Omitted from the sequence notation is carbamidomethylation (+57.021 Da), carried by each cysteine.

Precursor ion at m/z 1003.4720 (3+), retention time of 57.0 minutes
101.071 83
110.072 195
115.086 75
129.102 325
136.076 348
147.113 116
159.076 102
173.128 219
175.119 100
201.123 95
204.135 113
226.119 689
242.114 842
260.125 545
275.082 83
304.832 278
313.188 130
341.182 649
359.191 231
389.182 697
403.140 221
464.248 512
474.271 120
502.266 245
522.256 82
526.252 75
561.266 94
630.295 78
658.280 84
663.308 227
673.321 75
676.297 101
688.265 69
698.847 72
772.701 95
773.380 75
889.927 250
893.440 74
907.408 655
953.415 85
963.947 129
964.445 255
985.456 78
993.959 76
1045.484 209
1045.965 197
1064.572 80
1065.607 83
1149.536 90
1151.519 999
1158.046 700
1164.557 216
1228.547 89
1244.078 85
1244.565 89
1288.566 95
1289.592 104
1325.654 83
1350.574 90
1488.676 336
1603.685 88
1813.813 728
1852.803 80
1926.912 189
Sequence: SATVYGNPQYLPLDEAHPTGGCTNPYGK isolated at M+1 [85%]
Intensity explained: 78%
Taxon: Homo sapiens
Residues the ladder does not order: S1-A2, G6-N7, P8-Q9, P12-L13, E15-A16, P18-T19, G20-N24, P25-Y26
Peaks accounted for:
* 1151.519 = y11
* 242.114 = b3-18
* 1813.813 = y17
* 1158.046 = y21(2+)
* 389.182 = internal PQY
* 226.119 = internal PQ
* 907.408 = y17(2+)
* 341.182 = b4-18
* 260.125 = b3
* 464.248 = y4
* 136.076 = immonium Y
* 1488.676 = y14
* 129.102 = y1-18
* 964.445 = y18(2+) M+1
* 502.266 = internal PQYL
* 359.191 = b4
* 663.308 = internal PLDEAH
* 173.128 = internal TV-28
* 1045.484 = y19(2+)
* 110.072 = immonium H
* 1926.912 = y18
* 963.947 = y18(2+)
* 147.113 = y1
* 204.135 = y2
* 159.076 = b2
* 676.297 = b7-17
* 201.123 = internal TV
* 1288.566 = y12
* 561.266 = b6-18
* 1149.536 = y21-17(2+)
* 1603.685 = y15
* 953.415 = y9
* 101.071 = immonium Q
* 275.082 = internal GGC
* 522.256 = b5
* 526.252 = internal PLDEA

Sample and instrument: The sample comes from Homo sapiens. Experimental condition: material: liver tissue; method: LC-MS/MS, Q Exactive HF. Frag. method: HCD.